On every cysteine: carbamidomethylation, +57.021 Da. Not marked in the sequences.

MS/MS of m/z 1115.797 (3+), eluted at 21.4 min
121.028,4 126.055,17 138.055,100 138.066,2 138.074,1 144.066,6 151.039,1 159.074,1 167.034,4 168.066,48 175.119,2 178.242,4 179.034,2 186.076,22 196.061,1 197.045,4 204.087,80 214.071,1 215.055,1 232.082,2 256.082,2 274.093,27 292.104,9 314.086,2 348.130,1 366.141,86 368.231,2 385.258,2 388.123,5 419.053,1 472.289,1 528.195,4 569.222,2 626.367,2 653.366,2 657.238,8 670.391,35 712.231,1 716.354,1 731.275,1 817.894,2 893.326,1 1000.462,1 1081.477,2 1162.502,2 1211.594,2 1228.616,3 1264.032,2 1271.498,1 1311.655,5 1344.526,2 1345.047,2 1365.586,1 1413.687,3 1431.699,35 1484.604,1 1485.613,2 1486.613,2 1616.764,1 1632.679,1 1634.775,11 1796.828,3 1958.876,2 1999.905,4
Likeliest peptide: EN(HexNAc5Hex5NeuAc1)ISDPTSPLR
Match probability: 0.90
Alternatives: n/a
Calculated monoisotopic mass: 3344.3659 Da
Source protein: Immunoglobulin J chain (JCHAIN, P01591)
Residues: 70-80
Taxon: Homo sapiens
Residues whose order the peaks leave open: E1-D5, P6-T7, P9-L10
Peak identities:
121.028,4[?] 126.055,17[?] 138.055,100[HexNAc fragment oxonium] 138.066,2[?] 138.074,1[?] 144.066,6[HexNAc fragment oxonium] 151.039,1[?] 159.074,1[?] 167.034,4[?] 168.066,48[HexNAc-2H2O oxonium] 175.119,2[y1] 178.242,4[?] 179.034,2[?] 186.076,22[HexNAc-H2O oxonium] 196.061,1[?] 197.045,4[?] 204.087,80[HexNAc oxonium] 214.071,1[?] 215.055,1[?] 232.082,2[?] 256.082,2[?] 274.093,27[NeuAc-H2O oxonium] 292.104,9[NeuAc oxonium] 314.086,2[?] 348.130,1[?] 366.141,86[HexHexNAc oxonium] 368.231,2[y3-NH3] 385.258,2[y3] 388.123,5[?] 419.053,1[?] 472.289,1[y4] 528.195,4[Hex2HexNAc oxonium] 569.222,2[?] 626.367,2[?] 653.366,2[y6-NH3] 657.238,8[HexHexNAcNeuAc oxonium] 670.391,35[y6] 712.231,1[?] 716.354,1[Y1++] 731.275,1[?] 817.894,2[Y2++] 893.326,1[?] 1000.462,1[?] 1081.477,2[?] 1162.502,2[?] 1211.594,2[?] 1228.616,3[Y0] 1264.032,2[?] 1271.498,1[?] 1311.655,5[?] 1344.526,2[?] 1345.047,2[?] 1365.586,1[?] 1413.687,3[?] 1431.699,35[Y1] 1484.604,1[?] 1485.613,2[?] 1486.613,2[?] 1616.764,1[?] 1632.679,1[?] 1634.775,11[Y2] 1796.828,3[Y3] 1958.876,2[Y4] 1999.905,4[?]

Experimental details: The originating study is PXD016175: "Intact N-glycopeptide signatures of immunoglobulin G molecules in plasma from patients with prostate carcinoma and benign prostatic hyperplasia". Organism: Homo sapiens. Conditions of this sample: material: blood plasma, purified IgG; clinical group: benign prostatic hyperplasia; extract: HILIC N-glycopeptide enrichment. The digesting enzyme was trypsin. Fragmentation was carried out by HCD, with Orbitrap Fusion Lumos as the instrument.